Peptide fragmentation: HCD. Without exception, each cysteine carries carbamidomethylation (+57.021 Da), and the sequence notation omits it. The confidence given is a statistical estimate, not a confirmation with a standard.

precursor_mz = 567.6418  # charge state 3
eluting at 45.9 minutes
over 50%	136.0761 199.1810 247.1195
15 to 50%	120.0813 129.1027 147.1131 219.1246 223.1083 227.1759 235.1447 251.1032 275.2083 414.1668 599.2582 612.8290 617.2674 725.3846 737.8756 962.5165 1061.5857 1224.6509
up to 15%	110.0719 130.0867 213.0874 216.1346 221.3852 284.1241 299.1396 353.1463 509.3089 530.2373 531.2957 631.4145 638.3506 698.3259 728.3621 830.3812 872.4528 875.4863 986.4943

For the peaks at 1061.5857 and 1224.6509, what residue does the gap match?
The distance between the peaks is 163.0652, which fits the residue mass of tyrosine (Y), 163.0633.

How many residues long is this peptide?
The peptide is 14 residues long.

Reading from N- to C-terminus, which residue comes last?
Lysine, K.

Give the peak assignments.
y1 147.1131, y2 275.2083, y5 631.4145, y7 875.4863, y8 962.5165, y9 1061.5857, y9++ 531.2957, y10 1224.6509, y10++ 612.8290, y12++ 737.8756, b2 227.1759, y1-H2O 129.1027, y1-NH3 130.0867, a2 199.1810, internal SY-CO 223.1083, internal SY 251.1032, internal SYY 414.1668, imm Y 136.0761

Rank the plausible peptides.
IISYYVSEDLKDKK (prob. 99%)